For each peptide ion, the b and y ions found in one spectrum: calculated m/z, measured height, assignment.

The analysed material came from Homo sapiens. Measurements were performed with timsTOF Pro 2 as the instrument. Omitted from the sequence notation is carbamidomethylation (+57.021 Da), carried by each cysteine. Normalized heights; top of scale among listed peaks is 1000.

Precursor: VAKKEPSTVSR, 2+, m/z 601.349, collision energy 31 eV
    262.151 : 688 "y2"
    299.208 : 569 "b3"
    427.303 : 752 "b4"
    462.267 : 605 "y4"
    549.299 : 642 "y5"
    556.345 : 1000 "b5"
    646.352 : 532 "y6"
    775.394 : 514 "y7"
    841.478 : 670 "b8"
    903.489 : 211 "y8"
    1027.578 : 587 "b10"
    1031.584 : 404 "y9"

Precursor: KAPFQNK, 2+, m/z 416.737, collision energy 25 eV
    261.156 : 295 "y2"
    389.214 : 487 "y3"
    536.283 : 353 "y4"
    572.319 : 615 "b5"
    633.336 : 1000 "y5"
    686.362 : 70 "b6"
    704.373 : 603 "y6"

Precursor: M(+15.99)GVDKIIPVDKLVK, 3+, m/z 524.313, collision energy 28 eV
    304.133 : 593 "b3"
    387.215 : 483 "b7^2"
    399.758 : 508 "y7^2"
    419.159 : 415 "b4"
    547.254 : 347 "b5"
    576.889 : 610 "y10^2"
    602.387 : 1000 "y5"
    660.339 : 898 "b6"
    701.456 : 381 "y6"
    712.448 : 687 "y13^2"
    773.423 : 568 "b7"
    798.508 : 712 "y7"

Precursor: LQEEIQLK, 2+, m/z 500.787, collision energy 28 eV
    242.150 : 211 "b2"
    260.197 : 167 "y2"
    371.193 : 147 "b3"
    500.235 : 201 "b4"
    613.319 : 214 "b5"
    630.382 : 292 "y5"
    741.378 : 52 "b6"
    759.425 : 1000 "y6"
    887.483 : 61 "y7"

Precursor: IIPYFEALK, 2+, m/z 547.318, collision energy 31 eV
    331.234 : 225 "y3"
    460.277 : 106 "y4"
    607.345 : 674 "y5"
    770.408 : 307 "y6"
    867.461 : 1000 "y7"
    980.545 : 179 "y8"

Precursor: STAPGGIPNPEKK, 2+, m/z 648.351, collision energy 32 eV
    260.124 : 287 "b3"
    275.208 : 427 "y2"
    404.250 : 323 "y3"
    414.198 : 384 "b5"
    471.220 : 396 "b6"
    501.303 : 354 "y4"
    584.304 : 134 "b7"
    615.346 : 408 "y5"
    681.357 : 323 "b8"
    712.399 : 1000 "y6"
    795.400 : 262 "b9"
    825.483 : 67 "y7"
    882.504 : 268 "y8"
    939.526 : 354 "y9"
    1021.495 : 244 "b11"
    1036.579 : 896 "y10"
    1107.616 : 201 "y11"

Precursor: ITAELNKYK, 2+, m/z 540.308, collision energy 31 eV
    215.139 : 91 "b2"
    310.176 : 52 "y2"
    415.219 : 96 "b4"
    438.271 : 158 "y3"
    528.303 : 87 "b5"
    552.314 : 279 "y4"
    642.346 : 106 "b6"
    665.398 : 256 "y5"
    794.441 : 266 "y6"
    865.478 : 1000 "y7"
    933.504 : 89 "b8"
    966.525 : 179 "y8"

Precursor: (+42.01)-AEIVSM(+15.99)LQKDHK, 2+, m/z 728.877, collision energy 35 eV
    243.098 : 250 "b2"
    356.182 : 335 "b3"
    455.250 : 1000 "b4"
    655.352 : 54 "y5"
    689.317 : 130 "b6"
    1002.504 : 311 "y8"
    1101.572 : 106 "y9"

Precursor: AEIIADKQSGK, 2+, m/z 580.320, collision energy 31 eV
    201.087 : 31 "b2"
    291.166 : 92 "y3"
    314.171 : 266 "b3"
    419.225 : 210 "y4"
    427.255 : 270 "b4"
    498.292 : 73 "b5"
    547.320 : 251 "y5"
    613.319 : 82 "b6"
    662.347 : 275 "y6"
    733.384 : 1000 "y7"
    741.414 : 62 "b7"
    846.468 : 948 "y8"
    869.473 : 122 "b8"
    956.505 : 94 "b9"
    959.552 : 160 "y9"
    1013.526 : 71 "b10"
    1088.595 : 64 "y10"

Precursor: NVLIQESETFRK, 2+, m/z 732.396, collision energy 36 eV
    214.119 : 400 "b2"
    303.214 : 379 "y2"
    327.203 : 1000 "b3"
    440.287 : 536 "b4"
    450.282 : 479 "y3"
    551.330 : 714 "y4"
    680.373 : 443 "y5"
    697.388 : 207 "b6"
    767.405 : 300 "y6"
    784.420 : 314 "b7"
    896.447 : 464 "y7"
    913.463 : 171 "b8"
    1024.506 : 850 "y8"
    1137.590 : 536 "y9"
    1250.674 : 300 "y10"
    1317.680 : 71 "b11"

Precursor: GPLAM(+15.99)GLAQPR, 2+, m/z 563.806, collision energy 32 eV
    268.166 : 259 "b3"
    339.203 : 473 "b4"
    400.230 : 302 "y3"
    543.260 : 288 "b6"
    788.408 : 1000 "y7"
    855.439 : 146 "b9"
    859.445 : 483 "y8"

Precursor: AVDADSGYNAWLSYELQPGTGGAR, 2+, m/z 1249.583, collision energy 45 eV
    461.247 : 780 "y5"
    615.321 : 1000 "y7"
    743.379 : 491 "y8"
    856.464 : 644 "y9"
    1235.601 : 441 "y12"
    1263.564 : 186 "b12"

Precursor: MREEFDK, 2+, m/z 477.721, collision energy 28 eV
    262.140 : 82 "y2"
    288.149 : 33 "b2"
    409.208 : 82 "y3"
    417.191 : 112 "b3"
    538.251 : 41 "y4"
    546.234 : 619 "b4"
    667.293 : 77 "y5"
    693.302 : 160 "b5"
    808.329 : 1000 "b6"
    823.394 : 23 "y6"

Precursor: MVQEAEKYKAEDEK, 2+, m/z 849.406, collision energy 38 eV
    276.155 : 410 "y2"
    391.182 : 680 "y3"
    488.217 : 1000 "b4"
    520.225 : 461 "y4"
    591.262 : 526 "y5"
    688.297 : 718 "b6"
    719.357 : 692 "y6"
    816.392 : 141 "b7"
    882.420 : 321 "y7"
    1010.515 : 590 "y8"
    1107.550 : 461 "b9"
    1178.587 : 615 "b10"
    1210.595 : 128 "y10"
    1307.630 : 436 "b11"
    1422.657 : 423 "b12"
    1551.700 : 282 "b13"